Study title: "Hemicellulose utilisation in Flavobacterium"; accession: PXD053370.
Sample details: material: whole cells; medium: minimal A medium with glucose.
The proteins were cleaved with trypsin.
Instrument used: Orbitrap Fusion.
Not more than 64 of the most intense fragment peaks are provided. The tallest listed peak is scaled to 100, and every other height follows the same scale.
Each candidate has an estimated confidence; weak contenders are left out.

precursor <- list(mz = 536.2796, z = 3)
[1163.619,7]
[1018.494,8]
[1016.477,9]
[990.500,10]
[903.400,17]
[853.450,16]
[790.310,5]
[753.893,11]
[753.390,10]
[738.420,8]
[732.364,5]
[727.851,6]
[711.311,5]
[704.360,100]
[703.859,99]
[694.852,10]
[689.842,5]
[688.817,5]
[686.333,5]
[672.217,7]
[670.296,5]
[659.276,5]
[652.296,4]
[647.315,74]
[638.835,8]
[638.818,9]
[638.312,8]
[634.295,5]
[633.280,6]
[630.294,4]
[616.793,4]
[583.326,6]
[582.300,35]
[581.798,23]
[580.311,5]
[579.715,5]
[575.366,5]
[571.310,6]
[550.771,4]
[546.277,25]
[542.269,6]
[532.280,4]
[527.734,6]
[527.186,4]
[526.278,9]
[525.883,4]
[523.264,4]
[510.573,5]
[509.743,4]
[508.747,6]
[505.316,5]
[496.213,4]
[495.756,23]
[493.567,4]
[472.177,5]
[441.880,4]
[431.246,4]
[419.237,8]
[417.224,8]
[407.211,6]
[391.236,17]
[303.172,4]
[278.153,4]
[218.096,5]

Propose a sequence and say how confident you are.
TVIMATHDYALLMK, probability 98%

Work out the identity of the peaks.
278.153: y2, 391.236: y3, 495.756: y8 2+, 546.277: y9 2+, 575.366: y5, 581.798: y10 2+, 638.312: y11-H2O 2+, 638.818: y11-H2O 2+ iso1, 647.315: y11 2+, 694.852: y12-H2O 2+, 703.859: y12 2+, 704.360: y12 2+ iso1, 738.420: y6, 753.390: y13 2+, 753.893: y13 2+ iso1, 853.450: y7, 990.500: y8

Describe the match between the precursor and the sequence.
The computed m/z is 536.2826; the error is therefore -5.5 ppm.